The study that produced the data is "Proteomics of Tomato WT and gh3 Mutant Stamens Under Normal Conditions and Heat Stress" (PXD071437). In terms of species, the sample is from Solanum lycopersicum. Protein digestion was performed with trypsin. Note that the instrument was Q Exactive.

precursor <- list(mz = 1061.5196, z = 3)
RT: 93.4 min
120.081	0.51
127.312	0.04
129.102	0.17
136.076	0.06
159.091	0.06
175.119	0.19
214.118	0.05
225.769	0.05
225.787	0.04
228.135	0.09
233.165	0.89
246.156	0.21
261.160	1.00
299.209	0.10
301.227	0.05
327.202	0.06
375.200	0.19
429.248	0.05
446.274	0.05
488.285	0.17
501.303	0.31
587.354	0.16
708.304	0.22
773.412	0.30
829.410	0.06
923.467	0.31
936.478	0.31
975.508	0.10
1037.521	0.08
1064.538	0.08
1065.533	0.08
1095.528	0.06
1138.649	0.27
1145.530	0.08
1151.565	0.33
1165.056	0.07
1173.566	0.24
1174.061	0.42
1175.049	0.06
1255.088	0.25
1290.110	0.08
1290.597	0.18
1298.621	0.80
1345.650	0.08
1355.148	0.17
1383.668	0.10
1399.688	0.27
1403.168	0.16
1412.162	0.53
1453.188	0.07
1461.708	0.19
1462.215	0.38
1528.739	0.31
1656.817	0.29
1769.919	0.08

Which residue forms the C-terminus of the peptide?
Arginine, i.e. R.

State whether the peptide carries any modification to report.
No.

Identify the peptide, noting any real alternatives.
LFVGGLSYGTDESSLKETFSQYGEVIEAR (confident)

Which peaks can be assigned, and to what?
120.081 imm F, 136.076 imm Y, 175.119 y1, 214.118 internal VGG, 228.135 internal GGL, 233.165 a2, 246.156 y2, 261.160 b2, 327.202 internal VGGL, 375.200 y3, 488.285 y4, 587.354 b6, 773.412 y7, 936.478 y8, 1064.538 y9, 1065.533 y9 iso1, 1151.565 y10, 1165.056 y21-17^2, 1173.566 y21^2, 1174.061 y21^2 iso1, 1255.088 y22^2, 1290.110 b24-17^2, 1298.621 y11, 1355.148 y24^2, 1383.668 y25^2, 1399.688 y12, 1403.168 y26-18^2, 1412.162 y26^2, 1453.188 y27-17^2, 1461.708 y27^2, 1462.215 y27^2 iso1, 1528.739 y13, 1656.817 y14, 1769.919 y15